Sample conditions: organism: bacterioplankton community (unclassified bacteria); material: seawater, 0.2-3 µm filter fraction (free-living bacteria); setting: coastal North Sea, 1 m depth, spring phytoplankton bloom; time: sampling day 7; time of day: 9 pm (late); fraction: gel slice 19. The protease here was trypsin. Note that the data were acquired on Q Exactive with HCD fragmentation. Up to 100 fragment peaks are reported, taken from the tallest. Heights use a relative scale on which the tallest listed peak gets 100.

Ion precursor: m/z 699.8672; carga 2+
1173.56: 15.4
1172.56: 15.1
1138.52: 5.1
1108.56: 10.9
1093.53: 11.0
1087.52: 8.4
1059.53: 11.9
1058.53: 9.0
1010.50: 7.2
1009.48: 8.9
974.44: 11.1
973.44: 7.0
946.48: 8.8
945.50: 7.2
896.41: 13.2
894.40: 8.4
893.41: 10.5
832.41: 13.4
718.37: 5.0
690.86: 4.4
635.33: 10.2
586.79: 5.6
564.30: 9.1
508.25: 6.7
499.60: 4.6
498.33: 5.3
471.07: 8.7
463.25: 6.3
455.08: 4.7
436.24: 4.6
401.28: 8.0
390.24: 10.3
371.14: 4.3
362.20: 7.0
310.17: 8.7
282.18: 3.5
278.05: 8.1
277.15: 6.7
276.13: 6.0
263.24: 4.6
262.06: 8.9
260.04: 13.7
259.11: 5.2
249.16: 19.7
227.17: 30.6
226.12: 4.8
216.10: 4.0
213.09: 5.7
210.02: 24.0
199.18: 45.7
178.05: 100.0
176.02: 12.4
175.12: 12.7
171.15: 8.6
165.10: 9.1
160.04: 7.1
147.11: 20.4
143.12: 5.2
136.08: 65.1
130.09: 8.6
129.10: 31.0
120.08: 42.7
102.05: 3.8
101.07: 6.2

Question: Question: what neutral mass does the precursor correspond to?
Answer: Take the m/z, subtract 1.00728, multiply what remains by 2, and you get 1397.720 Da.

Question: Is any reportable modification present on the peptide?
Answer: Yes. Mods: oxidation on M6.

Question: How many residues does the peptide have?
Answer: The peptide has 12 residues.

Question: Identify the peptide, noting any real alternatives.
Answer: {"IIYLNM[Oxidation]ATTNTK": "99%"}

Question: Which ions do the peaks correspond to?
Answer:
129.10: y1-H2O
130.09: y1-NH3
136.08: Y immonium
147.11: y1
199.18: a2
227.17: b2
362.20: y3
390.24: b3
463.25: y4
564.30: y5
586.79: y10++
635.33: y6
690.86: p-H2O++
718.37: y7-CH4SO
832.41: y8-CH4SO
896.41: y8
1108.56: y10-CH4SO
1172.56: y10
1173.56: y10 isotope

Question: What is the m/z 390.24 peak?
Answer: The peak at m/z 390.24 is b3: the first 3 residues (IIY), charge 1+.

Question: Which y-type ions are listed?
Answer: y1, y3, y4, y5, y6, y8 and y10.